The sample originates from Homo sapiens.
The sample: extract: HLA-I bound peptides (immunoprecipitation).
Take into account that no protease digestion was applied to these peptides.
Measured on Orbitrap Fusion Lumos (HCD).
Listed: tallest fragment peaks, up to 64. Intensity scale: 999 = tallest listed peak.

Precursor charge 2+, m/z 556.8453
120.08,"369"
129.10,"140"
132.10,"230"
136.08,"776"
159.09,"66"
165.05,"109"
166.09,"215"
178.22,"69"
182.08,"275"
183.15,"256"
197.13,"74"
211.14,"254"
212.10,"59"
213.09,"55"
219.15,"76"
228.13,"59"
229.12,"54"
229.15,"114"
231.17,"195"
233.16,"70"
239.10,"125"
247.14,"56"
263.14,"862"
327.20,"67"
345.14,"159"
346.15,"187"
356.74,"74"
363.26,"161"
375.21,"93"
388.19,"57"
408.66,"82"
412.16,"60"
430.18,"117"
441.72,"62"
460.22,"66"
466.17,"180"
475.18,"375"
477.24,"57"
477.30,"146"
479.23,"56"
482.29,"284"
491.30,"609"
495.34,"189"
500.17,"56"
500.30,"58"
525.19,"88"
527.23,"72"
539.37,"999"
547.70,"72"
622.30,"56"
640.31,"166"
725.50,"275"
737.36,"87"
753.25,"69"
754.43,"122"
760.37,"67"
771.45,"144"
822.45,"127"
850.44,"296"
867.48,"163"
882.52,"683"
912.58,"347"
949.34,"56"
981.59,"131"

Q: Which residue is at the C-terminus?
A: Residue: leucine or isoleucine (L/I).

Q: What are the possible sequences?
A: [-17.0265]-QLYPRLKVL
Estimated confidence: 95%

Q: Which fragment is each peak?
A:
y1: 132.10
y2: 231.17
y6: 725.50
y6++: 363.26
b3: 388.19
b6: 754.43
b7: 882.52
b8: 981.59
b8++: 491.30
b8-H2O++: 482.29
a2: 197.13
internal PRLK: 495.34
Y immonium: 136.08

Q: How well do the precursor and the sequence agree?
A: Expected m/z 556.8450; deviation +0.6 ppm.

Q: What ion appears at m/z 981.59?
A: The ion observed at m/z 981.59 is b8. It represents the first 8 residues (QLYPRLKV), charge 1+.